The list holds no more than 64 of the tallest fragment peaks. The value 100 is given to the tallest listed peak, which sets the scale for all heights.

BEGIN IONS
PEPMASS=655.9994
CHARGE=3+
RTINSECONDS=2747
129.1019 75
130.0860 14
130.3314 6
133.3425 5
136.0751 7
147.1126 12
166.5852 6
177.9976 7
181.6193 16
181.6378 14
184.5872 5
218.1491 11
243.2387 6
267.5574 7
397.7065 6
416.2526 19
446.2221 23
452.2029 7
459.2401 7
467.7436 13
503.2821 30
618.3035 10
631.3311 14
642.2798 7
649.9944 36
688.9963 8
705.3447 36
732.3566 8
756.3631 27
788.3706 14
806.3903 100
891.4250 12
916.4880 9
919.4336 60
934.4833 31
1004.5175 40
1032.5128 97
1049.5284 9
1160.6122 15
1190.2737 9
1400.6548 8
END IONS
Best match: AGDQIRDYIKTSDSPTAK (prob. 99%)
Modified residues: none | Error: -2.0 ppm | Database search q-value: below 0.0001 | Neutral mass: 1964.976 Da | Order not fixed by the main ion series: A1-D7, P15-T16
Peak assignments:
129.1019,y(1)-H2O
130.0860,y(1)-NH3
136.0751,Imm-Y
147.1126,y(1)
218.1491,y(2)
416.2526,y(4)
459.2401,y(9)-NH3^2
467.7436,y(9)^2
503.2821,y(5)
618.3035,y(6)
631.3311,b(11)^2
649.9944,parent-H2O^3
705.3447,y(7)
732.3566,b(13)^2
756.3631,b(7)
788.3706,y(8)-H2O
806.3903,y(8)
916.4880,y(9)-H2O
919.4336,b(8)
934.4833,y(9)
1004.5175,a(9)
1032.5128,b(9)
1160.6122,b(10)

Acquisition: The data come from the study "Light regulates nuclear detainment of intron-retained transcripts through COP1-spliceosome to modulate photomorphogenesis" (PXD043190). Taxonomy: Arabidopsis thaliana. Conditions of this sample: genotype: DCS2 overexpression (YFP tag); treatment: immunoprecipitation bait DCS2 (YFP tag). The proteins underwent trypsin digestion. Spectra were acquired by HCD fragmentation; the instrument was Orbitrap Fusion.